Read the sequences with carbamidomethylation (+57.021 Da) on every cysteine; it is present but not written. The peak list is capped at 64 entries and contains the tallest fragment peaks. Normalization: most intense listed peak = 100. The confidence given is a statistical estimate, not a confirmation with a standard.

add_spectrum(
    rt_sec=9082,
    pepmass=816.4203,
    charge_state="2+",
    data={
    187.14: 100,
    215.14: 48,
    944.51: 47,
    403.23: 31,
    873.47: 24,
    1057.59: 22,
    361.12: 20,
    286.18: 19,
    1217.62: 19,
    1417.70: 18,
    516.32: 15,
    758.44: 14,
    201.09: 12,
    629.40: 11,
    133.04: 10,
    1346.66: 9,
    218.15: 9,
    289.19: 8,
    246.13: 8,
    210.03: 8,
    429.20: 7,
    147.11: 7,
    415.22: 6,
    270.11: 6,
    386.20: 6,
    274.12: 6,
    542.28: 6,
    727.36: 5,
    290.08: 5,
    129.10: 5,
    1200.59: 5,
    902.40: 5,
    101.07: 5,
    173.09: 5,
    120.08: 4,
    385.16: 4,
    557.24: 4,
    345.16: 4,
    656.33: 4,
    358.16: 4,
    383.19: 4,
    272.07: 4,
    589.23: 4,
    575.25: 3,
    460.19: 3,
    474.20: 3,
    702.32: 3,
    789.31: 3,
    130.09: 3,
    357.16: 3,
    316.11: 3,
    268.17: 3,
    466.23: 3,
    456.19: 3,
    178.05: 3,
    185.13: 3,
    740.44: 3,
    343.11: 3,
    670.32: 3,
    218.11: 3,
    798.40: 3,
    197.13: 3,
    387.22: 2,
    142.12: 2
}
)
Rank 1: not identified

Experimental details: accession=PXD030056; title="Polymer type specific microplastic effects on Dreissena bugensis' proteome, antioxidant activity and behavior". organism=Dreissena rostriformis bugensis. Recorded for this sample: material: digestive gland. Digestion enzyme: trypsin. Spectra from Q Exactive HF-X.